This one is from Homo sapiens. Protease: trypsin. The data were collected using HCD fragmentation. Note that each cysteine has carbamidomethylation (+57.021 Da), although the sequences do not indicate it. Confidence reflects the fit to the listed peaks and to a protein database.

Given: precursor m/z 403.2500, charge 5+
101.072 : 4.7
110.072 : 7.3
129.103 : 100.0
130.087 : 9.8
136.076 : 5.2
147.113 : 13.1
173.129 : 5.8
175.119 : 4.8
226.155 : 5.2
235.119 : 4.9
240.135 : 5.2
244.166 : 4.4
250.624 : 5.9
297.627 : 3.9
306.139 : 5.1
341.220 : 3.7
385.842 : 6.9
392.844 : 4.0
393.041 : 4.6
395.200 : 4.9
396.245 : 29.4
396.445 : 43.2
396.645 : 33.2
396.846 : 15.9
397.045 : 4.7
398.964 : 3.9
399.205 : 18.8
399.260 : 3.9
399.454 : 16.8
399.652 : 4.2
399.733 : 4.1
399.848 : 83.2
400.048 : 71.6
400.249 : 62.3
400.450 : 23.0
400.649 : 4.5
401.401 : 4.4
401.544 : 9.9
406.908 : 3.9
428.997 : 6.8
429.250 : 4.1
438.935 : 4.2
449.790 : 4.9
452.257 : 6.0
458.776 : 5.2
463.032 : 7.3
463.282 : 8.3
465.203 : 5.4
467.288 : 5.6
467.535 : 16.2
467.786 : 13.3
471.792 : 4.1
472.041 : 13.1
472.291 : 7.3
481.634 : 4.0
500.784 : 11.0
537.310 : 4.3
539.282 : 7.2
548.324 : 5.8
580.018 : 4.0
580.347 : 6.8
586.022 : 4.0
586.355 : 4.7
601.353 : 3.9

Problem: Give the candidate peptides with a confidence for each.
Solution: KKIAEKIKEKERQQKK
P(correct): 90%

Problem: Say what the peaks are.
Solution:
- immonium Q, 101.072
- b2 2+, 129.103
- y1-NH3, 130.087
- y1, 147.113
- b6-NH3 2+, 341.220
- precursor-H2O 5+, 399.652
- y6-H2O 2+, 399.733
- precursor-NH3 5+, 399.848
- precursor-NH3 5+ M+1, 400.048
- precursor-NH3 5+ M+2, 400.249
- precursor-NH3 5+ M+3, 400.450
- y10 3+, 438.935
- y11 3+, 481.634
- y8 2+, 537.310
- y13 3+, 548.324
- b14 3+, 580.018
- b14 3+ M+1, 580.347
- y14 3+, 586.022
- y14 3+ M+1, 586.355
- y9 2+, 601.353

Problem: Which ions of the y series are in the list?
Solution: y1, y8, y9, y10, y11, y13 and y14.

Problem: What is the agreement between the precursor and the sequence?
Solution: The mass error is -6.4 ppm, as the calculated m/z is 403.2526.

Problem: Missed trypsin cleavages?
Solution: Count: 7. Location: after K1, K2, K6, K8, K10, R12 and K15.

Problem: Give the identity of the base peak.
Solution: The peak at m/z 129.103 belongs to b2 2+, i.e. the first 2 residues (KK), charge 2+.